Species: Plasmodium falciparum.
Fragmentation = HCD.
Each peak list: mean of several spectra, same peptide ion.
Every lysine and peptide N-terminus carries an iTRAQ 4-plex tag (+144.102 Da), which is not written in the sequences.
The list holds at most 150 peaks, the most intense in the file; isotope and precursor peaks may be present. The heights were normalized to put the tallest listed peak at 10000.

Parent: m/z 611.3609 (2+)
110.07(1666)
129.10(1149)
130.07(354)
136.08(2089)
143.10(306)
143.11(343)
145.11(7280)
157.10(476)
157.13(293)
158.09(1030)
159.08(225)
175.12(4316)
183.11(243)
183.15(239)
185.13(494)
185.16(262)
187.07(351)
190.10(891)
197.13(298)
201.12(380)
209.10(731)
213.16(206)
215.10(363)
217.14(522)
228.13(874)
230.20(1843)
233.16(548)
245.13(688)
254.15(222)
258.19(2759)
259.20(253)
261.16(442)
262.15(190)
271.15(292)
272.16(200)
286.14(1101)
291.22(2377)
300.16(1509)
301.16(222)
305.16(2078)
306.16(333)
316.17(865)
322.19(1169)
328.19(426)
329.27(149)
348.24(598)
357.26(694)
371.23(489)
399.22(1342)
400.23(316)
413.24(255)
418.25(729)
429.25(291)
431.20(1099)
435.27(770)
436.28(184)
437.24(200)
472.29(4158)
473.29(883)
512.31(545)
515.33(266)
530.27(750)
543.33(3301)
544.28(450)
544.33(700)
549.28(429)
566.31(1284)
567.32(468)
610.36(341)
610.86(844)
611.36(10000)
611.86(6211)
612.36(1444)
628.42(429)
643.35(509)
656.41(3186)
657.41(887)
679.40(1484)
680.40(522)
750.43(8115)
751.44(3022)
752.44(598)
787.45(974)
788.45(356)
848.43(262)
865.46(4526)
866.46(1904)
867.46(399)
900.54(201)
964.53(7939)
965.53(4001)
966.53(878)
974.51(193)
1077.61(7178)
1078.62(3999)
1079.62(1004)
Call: IVDALMIFR [99%]
Elemental formula: C54[13C]3H96N13[15N]O13S
Theoretical neutral mass: 1220.7073 Da
Peak labels: tag ion = 145.11; internal AL-CO = 157.13; y1-NH3+ = 158.09; internal DA-CO = 159.08; y1+ = 175.12; internal AL = 185.13; internal DA = 187.07; internal VD = 215.10; internal LM-CO = 217.14; a1+ = 230.20; internal IF-CO = 233.16; internal LM = 245.13; b1+ = 258.19; b1+ M+1 = 259.20; internal IF = 261.16; internal VDA = 286.14; internal DAL = 300.16; internal DAL M+1 = 301.16; y2-NH3+ = 305.16; y2-NH3+ M+1 = 306.16; internal ALM = 316.17; y2+ = 322.19; a2+ = 329.27; b2+ = 357.26; internal VDAL = 399.22; internal VDAL M+1 = 400.23; y3-NH3+ = 418.25; internal ALMI = 429.25; internal DALM = 431.20; y3+ = 435.27; y3+ M+1 = 436.28; b3+ = 472.29; b3+ M+1 = 473.29; a4+ = 515.33; b4+ = 543.33; b4+ M+1 = 544.33; y4-NH3+ = 549.28; y4+ = 566.31; y4+ M+1 = 567.32; precursor++ = 611.36; precursor++ M+1 = 611.86; precursor++ M+2 = 612.36; a5+ = 628.42; b5+ = 656.41; b5+ M+1 = 657.41; y5+ = 679.40; y5+ M+1 = 680.40; y6+ = 750.43; y6+ M+1 = 751.44; y6+ M+2 = 752.44; b6+ = 787.45; b6+ M+1 = 788.45; y7-NH3+ = 848.43; y7+ = 865.46; y7+ M+1 = 866.46; y7+ M+2 = 867.46; b7+ = 900.54; y8+ = 964.53; y8+ M+1 = 965.53; y8+ M+2 = 966.53